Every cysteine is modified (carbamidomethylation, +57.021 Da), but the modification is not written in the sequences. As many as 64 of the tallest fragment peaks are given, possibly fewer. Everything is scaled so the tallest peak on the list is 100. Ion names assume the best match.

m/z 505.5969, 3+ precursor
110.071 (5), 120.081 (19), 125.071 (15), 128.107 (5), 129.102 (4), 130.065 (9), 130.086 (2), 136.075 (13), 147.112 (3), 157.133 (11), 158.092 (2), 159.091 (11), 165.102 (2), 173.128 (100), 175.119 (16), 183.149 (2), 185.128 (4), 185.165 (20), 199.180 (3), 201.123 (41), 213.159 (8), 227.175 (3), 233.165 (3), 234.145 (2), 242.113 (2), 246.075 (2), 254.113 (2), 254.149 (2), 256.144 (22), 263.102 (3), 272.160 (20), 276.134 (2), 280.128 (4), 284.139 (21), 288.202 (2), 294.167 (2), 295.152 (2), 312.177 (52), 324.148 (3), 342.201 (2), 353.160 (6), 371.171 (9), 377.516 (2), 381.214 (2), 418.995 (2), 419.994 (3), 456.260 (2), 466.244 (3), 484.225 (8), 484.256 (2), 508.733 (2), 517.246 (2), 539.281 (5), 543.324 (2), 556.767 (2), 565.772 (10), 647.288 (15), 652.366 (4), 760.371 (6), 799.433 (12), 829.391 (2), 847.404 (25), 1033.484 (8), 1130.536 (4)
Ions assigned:
ion	m/z
y1	175.12
y2	312.18
y4	484.23
y5	647.29
y5++	324.15
y6	760.37
y7	847.40
y8	1033.48
y8++	517.25
y9	1130.54
y9++	565.77
b2	201.12
b3	272.16
y1-NH3	158.09
y2-H2O	294.17
y2-NH3	295.15
y7-H2O	829.39
y8-NH3++	508.73
y9-H2O++	556.77
b3-H2O	254.15
a2	173.13
int. LA-CO	157.13
int. LA	185.13
int. PW-CO	256.14
int. PW	284.14
int. PWS-H2O	353.16
int. PWS	371.17
int. LPWS	484.26
immonium H	110.07
immonium Y	136.08
immonium W	159.09
Suggested sequence: SLALPWSIYGDHR [very high]
Mods: none
Molecular formula: C70H103N19O19
Calculated monoisotopic mass: 1513.7678 Da
Precursor error: +0.7 ppm
Bonds covered: 10 of 12
Source protein: Pyruvate flavodoxin/ferredoxin oxidoreductase domain protein (Cthe_2796, A3DJ66)
Protein's organism: Acetivibrio thermocellus
Neutral mass: 1513.769 Da
Further peaks fit a co-eluting peptide: VIFLGTFSK/2 at m/z 506.30, with y1 147.11, b2 213.16, y2 234.15, y3 381.21, y5 539.28, y6 652.37, y7 799.43

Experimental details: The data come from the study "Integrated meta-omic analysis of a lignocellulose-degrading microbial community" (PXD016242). Sample details: organism: SEM1b microbial consortium (Ruminiclostridium thermocellum, Coprothermobacter proteolyticus, Methanothermobacter thermautotrophicus and others); material: cells from culture; medium: spruce cellulose medium; time: 18 h. Proteins were proteolysed with trypsin. Data were collected with HCD fragmentation on Q Exactive.